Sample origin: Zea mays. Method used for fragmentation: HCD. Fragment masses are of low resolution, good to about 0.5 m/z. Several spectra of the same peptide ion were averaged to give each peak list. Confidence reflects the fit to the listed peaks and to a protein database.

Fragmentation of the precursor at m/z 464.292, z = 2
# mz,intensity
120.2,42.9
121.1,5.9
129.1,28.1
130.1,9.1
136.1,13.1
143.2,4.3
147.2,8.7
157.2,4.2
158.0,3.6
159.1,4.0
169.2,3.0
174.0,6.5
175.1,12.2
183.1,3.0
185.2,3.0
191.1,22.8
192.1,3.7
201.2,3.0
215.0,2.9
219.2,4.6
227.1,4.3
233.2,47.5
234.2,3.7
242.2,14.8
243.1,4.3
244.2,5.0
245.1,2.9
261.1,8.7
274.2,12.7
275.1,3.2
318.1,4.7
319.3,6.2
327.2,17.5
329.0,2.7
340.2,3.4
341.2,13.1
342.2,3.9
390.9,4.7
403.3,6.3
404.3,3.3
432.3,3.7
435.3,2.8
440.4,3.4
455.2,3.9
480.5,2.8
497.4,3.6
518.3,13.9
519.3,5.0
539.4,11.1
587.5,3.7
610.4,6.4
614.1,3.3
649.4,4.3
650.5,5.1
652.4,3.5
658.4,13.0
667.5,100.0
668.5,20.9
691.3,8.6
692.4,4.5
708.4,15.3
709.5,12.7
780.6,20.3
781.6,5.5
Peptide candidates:
- FLGLRPPK - 99%
Modified residues: none
Explained intensity: 45%
Bonds covered: 7 of 7
Ions assigned: y(1) (147.2); y(2) (244.2); y(3) (341.2); y(4) (497.4); y(5) (610.4); y(6) (667.5); y(7) (780.6); b(2) (261.1); b(3) (318.1); b(5) (587.5); y(1)-H2O (129.1); y(6)-H2O (649.4); y(6)-NH3 (650.5); a(2) (233.2); a(4) (403.3); y(6) 13C (668.5)